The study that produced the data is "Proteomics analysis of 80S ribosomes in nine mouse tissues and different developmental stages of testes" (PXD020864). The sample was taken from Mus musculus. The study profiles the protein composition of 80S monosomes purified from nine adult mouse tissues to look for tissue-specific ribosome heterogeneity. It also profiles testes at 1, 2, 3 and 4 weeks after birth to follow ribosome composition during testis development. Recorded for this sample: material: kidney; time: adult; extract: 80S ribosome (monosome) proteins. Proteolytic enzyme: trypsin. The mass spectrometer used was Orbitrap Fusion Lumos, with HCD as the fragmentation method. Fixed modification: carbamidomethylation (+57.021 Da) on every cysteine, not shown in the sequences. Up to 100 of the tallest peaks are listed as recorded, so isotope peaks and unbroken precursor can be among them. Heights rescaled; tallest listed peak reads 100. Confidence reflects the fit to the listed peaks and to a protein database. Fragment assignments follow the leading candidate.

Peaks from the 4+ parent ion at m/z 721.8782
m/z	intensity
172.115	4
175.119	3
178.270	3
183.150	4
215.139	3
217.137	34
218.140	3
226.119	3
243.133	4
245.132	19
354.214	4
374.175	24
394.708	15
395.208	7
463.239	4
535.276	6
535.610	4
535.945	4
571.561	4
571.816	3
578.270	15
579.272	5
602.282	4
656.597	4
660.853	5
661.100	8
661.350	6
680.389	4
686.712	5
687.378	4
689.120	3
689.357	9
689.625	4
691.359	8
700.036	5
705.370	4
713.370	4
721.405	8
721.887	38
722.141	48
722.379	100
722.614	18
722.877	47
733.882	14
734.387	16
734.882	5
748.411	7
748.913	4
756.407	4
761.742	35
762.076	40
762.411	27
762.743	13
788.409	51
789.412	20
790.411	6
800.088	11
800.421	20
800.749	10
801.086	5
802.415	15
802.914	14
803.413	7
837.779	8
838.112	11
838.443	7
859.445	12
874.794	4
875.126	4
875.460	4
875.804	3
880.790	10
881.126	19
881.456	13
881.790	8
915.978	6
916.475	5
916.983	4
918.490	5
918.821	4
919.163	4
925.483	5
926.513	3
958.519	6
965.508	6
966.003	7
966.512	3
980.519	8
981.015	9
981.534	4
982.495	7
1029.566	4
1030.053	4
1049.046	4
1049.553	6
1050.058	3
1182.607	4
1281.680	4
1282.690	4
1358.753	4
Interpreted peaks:
175.119 y(1)
578.270 y(6)
691.359 y(7)
788.409 y(8)
394.708 y(8)^2
925.483 y(9)
463.239 y(9)^2
982.495 y(10)
1182.607 y(12)
705.370 y(15)^2
733.882 y(16)^2
915.978 y(19)^2
965.508 y(20)^2
1029.566 y(21)^2
686.712 y(21)^3
761.742 y(23)^3
800.088 y(24)^3
837.779 y(25)^3
880.790 y(26)^3
918.490 y(27)^3
689.120 y(27)^4
245.132 b(2)
374.175 b(3)
602.282 b(5)
1281.680 b(11)
802.415 b(15)^2
535.276 b(15)^3
980.519 b(19)^2
1049.046 b(20)^2
217.137 a(2)
215.139 int LE-CO
226.119 int PQ
243.133 int LE
354.214 int PQK
218.140 a(2) 13C
395.208 y(8)^2 13C
535.610 b(15)^3 13C
535.945 b(15)^3 13C2
579.272 y(6) 13C
734.387 y(16)^2 13C
734.882 y(16)^2 13C2
762.076 y(23)^3 13C
762.411 y(23)^3 13C2
762.743 y(23)^3 13C3
789.412 y(8) 13C
790.411 y(8) 13C2
800.421 y(24)^3 13C
800.749 y(24)^3 13C2
801.086 y(24)^3 13C3
802.914 b(15)^2 13C
803.413 b(15)^2 13C2
838.112 y(25)^3 13C
838.443 y(25)^3 13C2
881.126 y(26)^3 13C
881.456 y(26)^3 13C2
881.790 y(26)^3 13C3
916.475 y(19)^2 13C
916.983 y(19)^2 13C2
918.821 y(27)^3 13C
919.163 y(27)^3 13C2
966.003 y(20)^2 13C
966.512 y(20)^2 13C2
981.015 b(19)^2 13C
1049.553 b(20)^2 13C
1050.058 b(20)^2 13C2
1282.690 b(11) 13C
Sequence: MLEIDPQKVNIHGGAVSLGHPIGMSGAR (prob. 0.99)
Molecular formula: C124H206N38O37S2
Monoisotopic mass: 2883.4848 Da
Error: -0.4 ppm
Matched intensity: 63%
Cleavages seen: 19 of 27